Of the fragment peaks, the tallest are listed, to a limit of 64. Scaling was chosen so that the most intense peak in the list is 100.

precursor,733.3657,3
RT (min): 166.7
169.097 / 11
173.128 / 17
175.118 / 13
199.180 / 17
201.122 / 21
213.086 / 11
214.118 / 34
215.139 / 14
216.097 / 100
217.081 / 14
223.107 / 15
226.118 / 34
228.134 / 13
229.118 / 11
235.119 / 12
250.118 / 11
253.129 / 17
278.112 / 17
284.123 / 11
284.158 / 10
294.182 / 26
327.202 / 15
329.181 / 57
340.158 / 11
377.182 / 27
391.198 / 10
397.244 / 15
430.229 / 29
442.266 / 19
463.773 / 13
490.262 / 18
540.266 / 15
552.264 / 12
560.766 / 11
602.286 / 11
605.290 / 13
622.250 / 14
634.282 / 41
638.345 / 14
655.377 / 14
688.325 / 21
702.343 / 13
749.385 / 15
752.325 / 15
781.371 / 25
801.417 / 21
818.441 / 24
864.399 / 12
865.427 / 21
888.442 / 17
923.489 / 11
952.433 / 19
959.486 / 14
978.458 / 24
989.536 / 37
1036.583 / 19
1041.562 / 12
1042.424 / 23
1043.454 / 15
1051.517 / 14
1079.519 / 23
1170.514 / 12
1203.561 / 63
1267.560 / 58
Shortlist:
1. TNLIVNYLPQNM(+15.99)TQEEFK, 99%
Modifications: oxidation on M12 | Error: +1.3 ppm | Cleavages seen: 10 of 17 | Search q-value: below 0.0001 | Protein match: ELAV-like protein (elavl3, A0A8M3AYA7) | Species: Danio rerio | Neutral mass: 2197.075 Da
Annotated peaks: 294.182 [y2], 552.264 [y4], 781.371 [y6], 1170.514 [y9], 1267.560 [y10], 634.282 [y10(2+)], 216.097 [b2], 329.181 [b3], 442.266 [b4], 655.377 [b6], 818.441 [b7], 978.458 [y8-CH4SO], 1203.561 [y10-CH4SO], 602.286 [y10-CH4SO(2+)], 638.345 [b6-NH3], 801.417 [b7-NH3], 327.202 [internal IVN], 377.182 [internal VNY], 391.198 [internal NYL], 490.262 [internal IVNY]

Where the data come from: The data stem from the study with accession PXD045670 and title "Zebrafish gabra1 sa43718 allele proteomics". The origin of the sample is Danio rerio. TCA precipitation, PreOmics iST tryptic digestion, C18 nanoLC (180 min gradient), Q Exactive Plus DDA top10 positive mode, label-free spectral counts. Conditions of this sample: material: whole brain homogenate. The peptides come from proteins digested with trypsin.